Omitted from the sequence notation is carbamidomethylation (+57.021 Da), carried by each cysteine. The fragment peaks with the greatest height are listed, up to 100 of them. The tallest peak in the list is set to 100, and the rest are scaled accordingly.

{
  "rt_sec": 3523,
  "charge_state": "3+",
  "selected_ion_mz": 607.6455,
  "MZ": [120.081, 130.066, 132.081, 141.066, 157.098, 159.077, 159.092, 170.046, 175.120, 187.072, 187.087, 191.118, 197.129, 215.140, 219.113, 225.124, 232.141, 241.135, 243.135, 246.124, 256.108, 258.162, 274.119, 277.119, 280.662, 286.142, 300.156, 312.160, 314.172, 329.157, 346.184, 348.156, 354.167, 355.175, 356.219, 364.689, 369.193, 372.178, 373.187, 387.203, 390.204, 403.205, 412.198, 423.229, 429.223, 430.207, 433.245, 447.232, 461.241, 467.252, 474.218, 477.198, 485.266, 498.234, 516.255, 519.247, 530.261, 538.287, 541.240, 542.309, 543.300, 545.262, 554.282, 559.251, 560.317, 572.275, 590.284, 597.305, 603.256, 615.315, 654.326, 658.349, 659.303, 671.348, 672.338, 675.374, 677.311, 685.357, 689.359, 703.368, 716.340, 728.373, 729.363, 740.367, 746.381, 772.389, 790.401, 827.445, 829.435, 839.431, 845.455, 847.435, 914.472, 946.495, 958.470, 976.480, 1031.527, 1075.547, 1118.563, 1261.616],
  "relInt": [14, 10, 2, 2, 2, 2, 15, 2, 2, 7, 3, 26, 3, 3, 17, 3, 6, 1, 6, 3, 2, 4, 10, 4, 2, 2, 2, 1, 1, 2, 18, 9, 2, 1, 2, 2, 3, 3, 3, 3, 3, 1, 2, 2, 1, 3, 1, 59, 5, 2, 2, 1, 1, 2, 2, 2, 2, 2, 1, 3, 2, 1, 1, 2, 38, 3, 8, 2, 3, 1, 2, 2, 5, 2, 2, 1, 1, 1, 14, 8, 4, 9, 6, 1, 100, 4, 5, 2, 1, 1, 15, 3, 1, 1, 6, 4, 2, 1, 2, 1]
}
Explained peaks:
746.381	y7
447.232	y4
560.317	y5
191.118	a2
346.184	y3
219.113	b2
159.092	W immonium
845.455	y8
689.359	y6
120.081	F immonium
274.119	int. SW
348.156	b3
728.373	y7-H2O
590.284	b5
703.368	b6
187.072	int. GE
243.135	int. EL
232.141	y2
958.470	b8-H2O
790.401	b7
461.241	b4
772.389	b7-H2O
976.480	b8
277.119	int. FE
215.140	int. LT
197.129	int. LT-H2O
390.204	int. FEL
430.207	y4-NH3
246.124	int. SW-CO
572.275	b5-H2O
225.124	int. EL-H2O
369.193	int. LSW-H2O
542.309	y5-H2O
372.178	int. ELE
373.187	int. SWV
387.203	int. LSW
159.077	int. GE-CO
1118.563	y10
672.338	y6-NH3
1031.527	y9
364.689	y7-H2O++
354.167	int. ELE-H2O
356.219	int. LEL
256.108	int. SW-H2O
175.120	y1
286.142	int. VGE
423.229	y8++
300.156	int. GEL
329.157	y3-NH3
671.348	y6-H2O
280.662	y5++
827.445	y8-H2O
157.098	int. VG
519.247	int. FELE
355.175	int. SWV-H2O
485.266	int. ELEL
429.223	y4-H2O
433.245	a4
675.374	a6
1261.616	b11
1075.547	b9
685.357	b6-H2O
Call: AFELELSWVGELTNGR, probability 0.99
Molecular formula: C82H125N21O26
Mass error: +2.3 ppm
Matched intensity: 85%
Cleavages seen: 14 of 15
Source protein: Proteasome subunit alpha type-3 (PSMA3, P25788)
Location: 209-224
Observed mass: 1819.915 Da

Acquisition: The analysed material came from Homo sapiens. Proteins were digested with trypsin. The experiment used HCD for fragmentation.